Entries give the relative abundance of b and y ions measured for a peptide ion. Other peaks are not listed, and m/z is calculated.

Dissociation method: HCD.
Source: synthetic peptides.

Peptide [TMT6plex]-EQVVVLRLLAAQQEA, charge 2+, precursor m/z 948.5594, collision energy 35
1. [219.10,5] = y2
2. [347.16,17] = y3
3. [359.21,100] = b1
4. [475.21,4] = y4
5. [487.27,96] = b2
6. [527.33,24] = b7 2+
7. [546.25,6] = y5
8. [583.88,10] = b8 2+
9. [586.34,71] = b3
10. [640.42,24] = b9 2+
11. [675.94,29] = b10 2+
12. [685.41,70] = b4
13. [711.46,30] = b11 2+
14. [775.48,73] = b12 2+
15. [784.48,80] = b5
16. [839.51,73] = b13 2+
17. [897.56,28] = b6
18. [904.04,82] = b14 2+
19. [999.56,15] = y9
20. [1053.66,9] = b7
21. [1112.64,23] = y10
22. [1166.75,6] = b8
23. [1211.71,35] = y11
24. [1279.83,17] = b9
25. [1310.78,52] = y12
26. [1350.87,21] = b10
27. [1409.85,33] = y13
28. [1421.90,14] = b11
29. [1537.91,34] = y14
30. [1549.96,11] = b12

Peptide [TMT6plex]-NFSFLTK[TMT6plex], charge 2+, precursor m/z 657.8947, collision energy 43
1. [344.21,100] = b1
2. [376.28,58] = y1
3. [477.32,60] = y2
4. [491.28,39] = b2
5. [578.31,59] = b3
6. [590.41,32] = y3
7. [725.38,41] = b4
8. [737.48,14] = y4
9. [824.51,18] = y5
10. [838.47,20] = b5
11. [939.51,6] = b6
12. [971.58,8] = y6

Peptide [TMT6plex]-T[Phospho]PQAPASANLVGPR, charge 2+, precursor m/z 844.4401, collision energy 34
1. [175.12,7] = y1
2. [272.17,3] = y2
3. [329.19,6] = y3
4. [411.18,62] = b1
5. [428.26,3] = y4
6. [491.28,1] = y10 2+
7. [526.80,1] = y11 2+
8. [541.35,3] = y5
9. [636.30,5] = b3
10. [639.35,3] = y13 2+
11. [655.39,3] = y6
12. [707.33,8] = b4
13. [726.43,3] = y7
14. [813.46,3] = y8
15. [884.49,3] = y9
16. [981.55,46] = y10
17. [1052.58,18] = y11
18. [1180.64,8] = y12
19. [1277.70,100] = y13
20. [1513.76,1] = b13

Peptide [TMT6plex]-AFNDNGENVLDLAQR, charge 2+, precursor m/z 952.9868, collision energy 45
1. [175.12,71] = y1
2. [301.21,83] = b1
3. [303.18,12] = y2
4. [374.21,15] = y3
5. [448.28,25] = b2
6. [487.30,100] = y4
7. [562.32,25] = b3
8. [602.33,30] = y5
9. [677.35,44] = b4
10. [715.41,4] = y6
11. [791.39,13] = b5
12. [814.48,3] = y7
13. [848.41,15] = b6
14. [977.45,18] = b7
15. [1091.50,17] = b8
16. [1228.63,8] = y11

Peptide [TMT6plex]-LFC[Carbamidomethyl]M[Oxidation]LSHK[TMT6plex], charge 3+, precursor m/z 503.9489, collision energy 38
1. [257.17,71] = y2 2+
2. [300.69,32] = y3 2+
3. [343.25,24] = b1
4. [357.23,5] = y4 2+
5. [376.28,100] = y1
6. [490.32,39] = b2
7. [510.76,1] = y6 2+
8. [513.33,70] = y2
9. [584.30,1] = y7 2+
10. [600.37,56] = y3
11. [650.35,40] = b3
12. [713.45,8] = y4
13. [797.39,13] = b4
14. [910.47,2] = b5
15. [997.50,2] = b6

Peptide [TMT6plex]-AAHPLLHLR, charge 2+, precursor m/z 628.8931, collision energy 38
1. [175.12,73] = y1
2. [288.20,14] = y2
3. [301.21,51] = b1
4. [360.22,25] = b5 2+
5. [372.24,84] = b2
6. [416.77,32] = b6 2+
7. [425.26,17] = y3
8. [485.30,23] = b7 2+
9. [509.30,88] = b3
10. [538.35,11] = y4
11. [719.44,32] = b5
12. [748.48,100] = y6
13. [832.52,50] = b6
14. [885.54,32] = y7
15. [956.58,33] = y8
16. [969.58,15] = b7

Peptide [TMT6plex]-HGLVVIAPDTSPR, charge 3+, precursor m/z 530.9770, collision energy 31
1. [175.12,2] = y1
2. [212.63,2] = b2 2+
3. [269.17,18] = b3 2+
4. [272.17,5] = y2
5. [318.71,100] = b4 2+
6. [336.67,81] = y6 2+
7. [359.20,4] = y3
8. [367.23,5] = b1
9. [368.24,89] = b5 2+
10. [372.19,12] = y7 2+
11. [424.25,11] = b2
12. [424.78,11] = b6 2+
13. [460.25,45] = y4
14. [537.33,38] = b3
15. [575.28,14] = y5
16. [636.40,57] = b4
17. [672.33,78] = y6
18. [735.47,44] = b5
19. [743.37,27] = y7
20. [848.56,6] = b6
21. [856.45,14] = y8
22. [919.59,4] = b7
23. [955.52,3] = y9

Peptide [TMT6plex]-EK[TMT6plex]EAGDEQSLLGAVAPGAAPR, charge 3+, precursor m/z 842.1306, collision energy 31
1. [272.17,7] = y2
2. [284.66,4] = y6 2+
3. [423.26,7] = b3 2+
4. [458.78,4] = b4 2+
5. [544.80,52] = b6 2+
6. [568.32,44] = y6
7. [609.32,19] = b7 2+
8. [639.36,37] = y7
9. [673.35,37] = b8 2+
10. [716.87,78] = b9 2+
11. [738.43,26] = y8
12. [773.41,89] = b10 2+
13. [809.46,19] = y9
14. [829.95,70] = b11 2+
15. [858.46,41] = b12 2+
16. [866.48,100] = y10
17. [893.98,44] = b13 2+
18. [943.52,22] = b14 2+
19. [979.04,19] = b15 2+
20. [979.57,63] = y11
21. [1092.65,11] = y12
22. [1179.68,11] = y13
23. [1217.64,4] = b7
24. [1436.79,7] = y15

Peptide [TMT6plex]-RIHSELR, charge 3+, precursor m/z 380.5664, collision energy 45
1. [175.12,100] = y1
2. [193.64,14] = b1 2+
3. [288.20,58] = y2
4. [318.71,8] = b3 2+
5. [321.17,5] = y5 2+
6. [362.23,3] = b4 2+
7. [386.27,7] = b1
8. [417.25,7] = y3
9. [426.75,1] = b5 2+
10. [499.36,3] = b2
11. [504.28,28] = y4
12. [641.34,9] = y5
13. [754.42,4] = y6

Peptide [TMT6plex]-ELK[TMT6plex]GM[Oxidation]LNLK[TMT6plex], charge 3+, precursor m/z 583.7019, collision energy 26
1. [359.21,62] = b1
2. [376.28,71] = y1
3. [415.28,67] = b3 2+
4. [443.79,29] = b4 2+
5. [472.30,32] = b2
6. [489.36,54] = y2
7. [517.31,91] = b5 2+
8. [573.85,86] = b6 2+
9. [603.40,100] = y3
10. [630.87,80] = b7 2+
11. [639.40,43] = y7 2+
12. [687.41,58] = b8 2+
13. [695.95,98] = y8 2+
14. [716.49,57] = y4
15. [920.54,14] = y6

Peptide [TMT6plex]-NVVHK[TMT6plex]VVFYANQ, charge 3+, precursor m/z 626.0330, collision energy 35
1. [147.08,39] = y1
2. [261.12,16] = y2
3. [332.16,2] = y3
4. [340.21,22] = b4 2+
5. [344.21,9] = b1
6. [443.28,22] = b2
7. [518.84,64] = b5 2+
8. [542.35,29] = b3
9. [568.37,83] = b6 2+
10. [617.91,100] = b7 2+
11. [679.41,5] = b4
12. [691.44,100] = b8 2+
13. [772.97,49] = b9 2+
14. [808.49,26] = b10 2+
15. [865.51,20] = b11 2+